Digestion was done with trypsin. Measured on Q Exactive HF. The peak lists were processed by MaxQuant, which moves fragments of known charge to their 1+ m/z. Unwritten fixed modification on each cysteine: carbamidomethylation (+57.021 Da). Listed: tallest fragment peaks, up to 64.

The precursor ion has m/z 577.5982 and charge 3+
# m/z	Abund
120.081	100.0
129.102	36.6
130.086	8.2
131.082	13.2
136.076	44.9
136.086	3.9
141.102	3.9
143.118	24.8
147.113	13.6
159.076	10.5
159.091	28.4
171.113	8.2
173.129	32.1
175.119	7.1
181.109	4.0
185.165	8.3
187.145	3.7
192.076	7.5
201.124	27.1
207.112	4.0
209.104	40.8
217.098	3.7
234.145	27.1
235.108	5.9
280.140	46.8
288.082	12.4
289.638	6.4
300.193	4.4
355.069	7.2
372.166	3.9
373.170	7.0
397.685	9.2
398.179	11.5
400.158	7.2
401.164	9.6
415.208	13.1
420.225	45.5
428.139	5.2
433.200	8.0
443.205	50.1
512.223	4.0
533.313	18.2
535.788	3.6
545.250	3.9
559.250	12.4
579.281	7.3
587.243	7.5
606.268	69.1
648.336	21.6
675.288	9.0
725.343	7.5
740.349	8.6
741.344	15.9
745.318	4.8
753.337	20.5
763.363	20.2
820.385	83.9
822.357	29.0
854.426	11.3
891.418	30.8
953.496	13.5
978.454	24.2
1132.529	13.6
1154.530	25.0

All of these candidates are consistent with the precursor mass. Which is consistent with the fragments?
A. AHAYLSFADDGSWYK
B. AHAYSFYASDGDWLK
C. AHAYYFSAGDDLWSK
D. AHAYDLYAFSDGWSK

Candidate C.

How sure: near certain
Explained peaks:
m/z 120.081: immonium F
m/z 820.385: y7
m/z 606.268: b5
m/z 443.205: b4
m/z 280.140: b3
m/z 420.225: y3
m/z 136.076: immonium Y
m/z 209.104: b2
m/z 129.102: y1-H2O
m/z 891.418: y8
m/z 822.357: b7-H2O
m/z 159.091: immonium W
m/z 234.145: y2
m/z 978.454: y9
m/z 648.336: y5
m/z 753.337: b6
m/z 763.363: y6
m/z 533.313: y4
m/z 147.113: y1
m/z 131.082: internal SA-CO
m/z 415.208: a4
m/z 288.082: internal GDD
m/z 159.076: internal SA
m/z 401.164: internal GDDL
m/z 130.086: y1-NH3
m/z 725.343: a6
m/z 235.108: internal AY
m/z 181.109: a2
m/z 207.112: internal AY-CO
m/z 372.166: internal HAY